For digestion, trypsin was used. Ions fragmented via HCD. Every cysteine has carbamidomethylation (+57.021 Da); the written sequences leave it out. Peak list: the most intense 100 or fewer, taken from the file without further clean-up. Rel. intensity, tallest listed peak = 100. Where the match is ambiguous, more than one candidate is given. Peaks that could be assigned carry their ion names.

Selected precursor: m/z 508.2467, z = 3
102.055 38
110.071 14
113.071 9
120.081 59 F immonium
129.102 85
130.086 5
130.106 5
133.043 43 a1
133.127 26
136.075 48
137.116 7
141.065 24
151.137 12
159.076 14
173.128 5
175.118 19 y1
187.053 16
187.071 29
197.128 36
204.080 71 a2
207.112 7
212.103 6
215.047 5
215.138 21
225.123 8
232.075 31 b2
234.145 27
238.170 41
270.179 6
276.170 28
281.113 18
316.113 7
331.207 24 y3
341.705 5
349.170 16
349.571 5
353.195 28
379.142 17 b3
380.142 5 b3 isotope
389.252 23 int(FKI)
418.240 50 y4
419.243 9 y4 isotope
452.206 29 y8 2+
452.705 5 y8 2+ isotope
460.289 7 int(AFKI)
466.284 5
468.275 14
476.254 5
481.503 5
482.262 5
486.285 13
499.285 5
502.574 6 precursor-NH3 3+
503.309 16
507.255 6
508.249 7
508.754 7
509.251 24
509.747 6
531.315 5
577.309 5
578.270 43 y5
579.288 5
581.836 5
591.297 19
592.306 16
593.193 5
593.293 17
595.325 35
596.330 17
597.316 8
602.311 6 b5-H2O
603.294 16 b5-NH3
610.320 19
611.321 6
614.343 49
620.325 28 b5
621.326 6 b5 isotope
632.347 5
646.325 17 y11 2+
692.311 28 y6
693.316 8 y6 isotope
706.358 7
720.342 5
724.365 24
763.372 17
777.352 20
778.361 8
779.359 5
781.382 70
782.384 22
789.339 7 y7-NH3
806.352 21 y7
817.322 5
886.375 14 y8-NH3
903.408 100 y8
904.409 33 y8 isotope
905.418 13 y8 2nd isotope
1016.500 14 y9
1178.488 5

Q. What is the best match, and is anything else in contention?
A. CAFKIPNNCSGVR 99%

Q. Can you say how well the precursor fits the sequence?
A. The deviation from the calculated m/z of 508.2466 is +0.1 ppm.